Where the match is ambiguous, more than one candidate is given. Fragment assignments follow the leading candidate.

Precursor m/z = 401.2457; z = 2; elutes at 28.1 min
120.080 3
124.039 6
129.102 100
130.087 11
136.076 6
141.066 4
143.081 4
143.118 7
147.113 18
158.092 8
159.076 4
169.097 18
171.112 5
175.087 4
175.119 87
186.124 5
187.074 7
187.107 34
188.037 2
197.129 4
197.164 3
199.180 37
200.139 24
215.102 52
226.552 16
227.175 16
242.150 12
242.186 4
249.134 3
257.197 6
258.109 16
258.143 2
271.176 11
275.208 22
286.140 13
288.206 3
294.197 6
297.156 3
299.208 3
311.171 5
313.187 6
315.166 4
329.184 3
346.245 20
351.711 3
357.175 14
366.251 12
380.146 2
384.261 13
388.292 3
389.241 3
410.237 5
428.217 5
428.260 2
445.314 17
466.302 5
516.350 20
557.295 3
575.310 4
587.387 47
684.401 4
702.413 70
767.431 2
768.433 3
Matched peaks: 129.102 = y1-H2O | 130.087 = y1-NH3 | 143.081 = int. AA | 143.118 = int. AV-CO | 147.113 = y1 | 171.112 = int. AV | 187.107 = a2 | 200.139 = int. AK | 215.102 = b2 | 242.150 = int. AAV | 257.197 = y2-H2O | 258.109 = int. DAA | 258.143 = a3 | 275.208 = y2 | 286.140 = b3 | 294.197 = y6^2+ | 299.208 = int. VAK | 313.187 = int. AAVA | 329.184 = a4 | 346.245 = y3 | 351.711 = y7^2+ | 357.175 = b4 | 445.314 = y4 | 516.350 = y5 | 587.387 = y6 | 684.401 = y7-H2O | 702.413 = y7
Candidates:
1) VDAAVAKK	99%
Modifications: none
Chemical formula: C35H64N10O11
Matched intensity: 62%
Backbone bonds with an ion: 7 of 7
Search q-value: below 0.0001
Species: Fervidobacterium pennivorans
Termini: one end was not made by the enzyme

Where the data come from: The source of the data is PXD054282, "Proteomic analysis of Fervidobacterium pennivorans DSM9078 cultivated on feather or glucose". The sample material stems from Fervidobacterium pennivorans DSM 9078. The peptides come from proteins digested with trypsin. Instrument | Orbitrap Exploris 480.